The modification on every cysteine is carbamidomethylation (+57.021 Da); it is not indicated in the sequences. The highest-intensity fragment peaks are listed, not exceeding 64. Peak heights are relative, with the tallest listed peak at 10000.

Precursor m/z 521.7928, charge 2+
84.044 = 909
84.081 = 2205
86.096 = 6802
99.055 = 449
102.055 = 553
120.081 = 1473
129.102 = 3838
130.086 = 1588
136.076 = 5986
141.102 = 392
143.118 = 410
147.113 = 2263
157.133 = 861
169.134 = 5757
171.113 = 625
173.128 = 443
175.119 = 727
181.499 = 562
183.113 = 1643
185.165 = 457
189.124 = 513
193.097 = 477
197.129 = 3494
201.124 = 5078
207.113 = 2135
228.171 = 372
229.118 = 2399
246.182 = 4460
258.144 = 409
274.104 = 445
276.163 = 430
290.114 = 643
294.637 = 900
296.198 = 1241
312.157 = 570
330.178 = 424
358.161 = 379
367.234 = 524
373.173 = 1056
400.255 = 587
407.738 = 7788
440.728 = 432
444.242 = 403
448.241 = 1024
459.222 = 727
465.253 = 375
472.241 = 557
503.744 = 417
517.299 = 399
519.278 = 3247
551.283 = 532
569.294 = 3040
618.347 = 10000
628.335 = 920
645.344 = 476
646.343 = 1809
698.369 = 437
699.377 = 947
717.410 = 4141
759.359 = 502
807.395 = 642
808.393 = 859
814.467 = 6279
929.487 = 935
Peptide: IDPVVASDVK - 99%
Modified residues: none; Formula: C46H79N11O16; Monoisotopic mass: 1041.5706 Da; Share of listed intensity explained: 72%; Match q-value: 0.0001; Organism: Pisum sativum; Observed mass: 1041.571 Da; Residues the ladder does not order: S7-D8
Marked peaks: 84.081 K-NH3 immonium | 86.096 L/I immonium | 129.102 y1-H2O | 130.086 y1-NH3 | 143.118 int VA-CO | 147.113 y1 | 169.134 int PV-CO | 171.113 int VA | 197.129 int PV | 201.124 a2 | 228.171 y2-H2O | 229.118 b2 | 246.182 y2 | 258.144 int VAS | 274.104 int ASD | 296.198 int PVV | 312.157 int DPV | 367.234 int PVVA | 373.173 int VASD | 407.738 y8(2+) | 448.241 y4 | 465.253 y9(2+) | 519.278 y5 | 569.294 int PVVASD | 618.347 y6 | 717.410 y7 | 814.467 y8 | 929.487 y9

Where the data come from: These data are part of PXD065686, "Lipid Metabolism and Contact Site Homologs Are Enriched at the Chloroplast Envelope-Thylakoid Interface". The sample material stems from Lathyrus oleraceus. Recorded for this sample: material: chloroplast membrane fraction; extract: sucrose gradient membrane fraction, in-gel tryptic digest. The proteins were cleaved with trypsin. Spectra from Orbitrap Eclipse.